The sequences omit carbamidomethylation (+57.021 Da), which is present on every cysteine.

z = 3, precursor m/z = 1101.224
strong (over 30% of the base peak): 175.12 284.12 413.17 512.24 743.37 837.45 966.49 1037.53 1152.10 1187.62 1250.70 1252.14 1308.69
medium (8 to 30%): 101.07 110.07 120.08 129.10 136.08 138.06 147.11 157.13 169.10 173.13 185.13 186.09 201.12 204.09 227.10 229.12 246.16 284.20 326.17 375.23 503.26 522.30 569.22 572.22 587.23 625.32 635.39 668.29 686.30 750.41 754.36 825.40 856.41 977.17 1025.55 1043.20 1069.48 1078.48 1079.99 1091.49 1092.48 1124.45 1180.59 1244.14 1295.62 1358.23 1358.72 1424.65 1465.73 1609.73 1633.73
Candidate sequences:
1. SSPADEVLEAPEVVVAEAEEPKPQQLQQQR - fairly confident, 90%
Molecular formula: C141H229N39O52
Matched intensity: 49%
Backbone bonds with an ion: 9 of 29
Taxon: Homo sapiens
Order not fixed by the main ion series: P3-E6, P11-E20, P21-K22, P23-Q29
Fragment ions:
y20 2+ 1152.10
y23 2+ 1308.69
y21 2+ 1187.62
y22 2+ 1252.14
internal PAD 284.12
y1 175.12
internal PADEV 512.24
internal PADE 413.17
y10 1250.70
y24 2+ isotope 1358.72
b6-H2O 569.22
y8 1025.55
b7 686.30
b7-H2O 668.29
y24 2+ 1358.23
b6 587.23
internal PEV 326.17
internal PADEVL 625.32
immonium Q 101.07
y28 3+ 1043.20

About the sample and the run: The biological material was derived from Homo sapiens. Sample conditions: material: bladder tissue; method: LC-MS/MS, Q Exactive HF. Fragmentation by HCD.